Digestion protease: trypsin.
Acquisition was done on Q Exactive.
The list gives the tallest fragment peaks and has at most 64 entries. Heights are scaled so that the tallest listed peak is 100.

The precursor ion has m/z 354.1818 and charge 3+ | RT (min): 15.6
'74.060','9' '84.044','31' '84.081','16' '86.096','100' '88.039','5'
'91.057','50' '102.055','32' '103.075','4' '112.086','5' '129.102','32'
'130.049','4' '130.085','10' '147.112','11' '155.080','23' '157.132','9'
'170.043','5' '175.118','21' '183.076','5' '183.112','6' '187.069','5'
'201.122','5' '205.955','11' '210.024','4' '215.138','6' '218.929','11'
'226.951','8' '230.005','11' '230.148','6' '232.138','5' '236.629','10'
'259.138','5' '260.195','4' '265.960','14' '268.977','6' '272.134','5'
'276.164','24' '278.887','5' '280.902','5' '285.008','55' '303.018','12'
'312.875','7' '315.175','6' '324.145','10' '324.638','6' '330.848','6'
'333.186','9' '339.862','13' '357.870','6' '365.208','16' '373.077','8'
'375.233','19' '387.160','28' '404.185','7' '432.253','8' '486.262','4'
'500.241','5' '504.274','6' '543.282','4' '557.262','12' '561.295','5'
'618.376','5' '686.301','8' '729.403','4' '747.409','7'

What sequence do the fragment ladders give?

The 3+ precursor ion, m/z 354.1818, has neutral mass 1059.524 Da.

The y ladder begins at 19.018 (water plus a proton) and is read from the C-terminus:
y1 175.118: +156.100 = R
y2 276.164: +101.046 = T
y3 375.233: +99.069 = V
y4 504.274: +129.041 = E
y5 561.295: +57.021 = G
The gap from the last y ion to the whole peptide (MH+) is 499.24, which corresponds to an unassigned stretch

b ladder, starting at 1.007 for a proton, read from the N-terminus:
b2 272.134: +271.127 = perhaps D + R (order unknown)
b3 387.160: +115.026 = D
b4 500.241: +113.081 = L/I
b5 557.262: +57.021 = G
b6 686.301: +129.039 = E
Final b -> MH+ less water: 356.22 = an unassigned stretch

These singly charged ions give only part of the sequence: [271.127 Da]DLGEVTR. L = Leu or Ile.

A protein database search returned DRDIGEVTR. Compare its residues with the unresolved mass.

- DR: calculated 271.128, observed 271.127
The peptide's calculated mass is 1059.531 Da.

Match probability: 99%
Interpreted peaks:
| m/z | ion |
|---|---|
| 86.096 | imm. L/I |
| 102.055 | imm. E |
| 84.044 | imm. E-H2O |
| 387.160 | b3 |
| 276.164 | y2 |
| 175.118 | y1 |
| 375.233 | y3 |
| 557.262 | b5 |
| 74.060 | imm. T |
| 686.301 | b6 |
| 504.274 | y4 |
| 561.295 | y5 |
| 500.241 | b4 |
| 272.134 | b2 |
| 259.138 | y2-NH3 |
| 112.086 | imm. R-NH3 |
| 88.039 | a1 |
| 486.262 | y4-H2O |
| 543.282 | y5-H2O |